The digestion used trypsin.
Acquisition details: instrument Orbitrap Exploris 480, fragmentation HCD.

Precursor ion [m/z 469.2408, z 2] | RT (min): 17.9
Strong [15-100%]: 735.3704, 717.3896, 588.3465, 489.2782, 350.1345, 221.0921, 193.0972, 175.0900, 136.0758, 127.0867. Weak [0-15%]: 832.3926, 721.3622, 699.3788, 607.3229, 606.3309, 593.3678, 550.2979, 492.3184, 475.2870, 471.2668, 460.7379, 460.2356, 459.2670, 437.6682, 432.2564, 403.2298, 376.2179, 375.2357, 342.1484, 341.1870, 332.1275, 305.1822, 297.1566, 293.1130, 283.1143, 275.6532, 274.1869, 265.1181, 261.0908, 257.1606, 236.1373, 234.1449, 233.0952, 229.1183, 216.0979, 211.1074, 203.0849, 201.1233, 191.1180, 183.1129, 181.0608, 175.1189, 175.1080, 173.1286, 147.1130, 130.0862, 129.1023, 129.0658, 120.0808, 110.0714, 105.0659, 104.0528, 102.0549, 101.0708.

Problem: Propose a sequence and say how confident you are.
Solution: GYEVGGTVR [0.99]

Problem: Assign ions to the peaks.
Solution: imm(E) = 102.0549, imm(Y) = 136.0758, int(TV-CO) = 173.1286, y1 = 175.1189, int(TV-H2O) = 183.1129, a2 = 193.0972, int(TV) = 201.1233, int(EV-H2O) = 211.1074, int(GGT) = 216.0979, b2 = 221.0921, int(EV) = 229.1183, y5-H2O++ = 236.1373, y2-NH3 = 257.1606, int(YE-CO) = 265.1181, y2 = 274.1869, int(YE) = 293.1130, b3-H2O = 332.1275, b3 = 350.1345, y3 = 375.2357, y4 = 432.2564, precursor-H2O++ = 460.2356, y5-H2O = 471.2668, y5 = 489.2782, y6 = 588.3465, y7-H2O = 699.3788, y7 = 717.3896

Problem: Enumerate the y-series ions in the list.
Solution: y1, y2, y3, y4, y5, y6 and y7.

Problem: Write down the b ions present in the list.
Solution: b2 and b3.

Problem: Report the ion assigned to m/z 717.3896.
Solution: At m/z 717.3896 the ion is y7, which denotes the last 7 residues (EVGGTVR), charge 1+.

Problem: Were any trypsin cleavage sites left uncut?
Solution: No missed sites.